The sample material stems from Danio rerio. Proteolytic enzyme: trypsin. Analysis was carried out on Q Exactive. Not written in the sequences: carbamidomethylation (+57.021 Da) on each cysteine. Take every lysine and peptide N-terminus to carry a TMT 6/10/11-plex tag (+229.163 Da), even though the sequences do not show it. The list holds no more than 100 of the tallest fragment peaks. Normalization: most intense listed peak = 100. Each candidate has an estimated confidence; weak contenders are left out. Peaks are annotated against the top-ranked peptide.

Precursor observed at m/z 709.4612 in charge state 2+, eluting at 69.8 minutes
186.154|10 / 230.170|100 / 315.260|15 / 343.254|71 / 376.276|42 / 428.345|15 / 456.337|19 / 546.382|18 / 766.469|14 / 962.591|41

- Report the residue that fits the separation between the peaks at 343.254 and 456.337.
  That is a gap of 113.083, so it matches leucine or isoleucine (L/I) (residue mass 113.084).

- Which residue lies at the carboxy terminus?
  Lysine (K).

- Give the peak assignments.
  376.28  y1
546.38  y3
766.47  y5
962.59  y7
343.25  b1
456.34  b2
315.26  a1
428.35  a2
230.17  tag ion

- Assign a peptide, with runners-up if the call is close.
  1. LLPVGYGIK - very high

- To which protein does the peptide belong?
  Elongation factor 1-beta (eef1b2, Q7ZV16), residues 177 to 185.

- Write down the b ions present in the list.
  b1 and b2.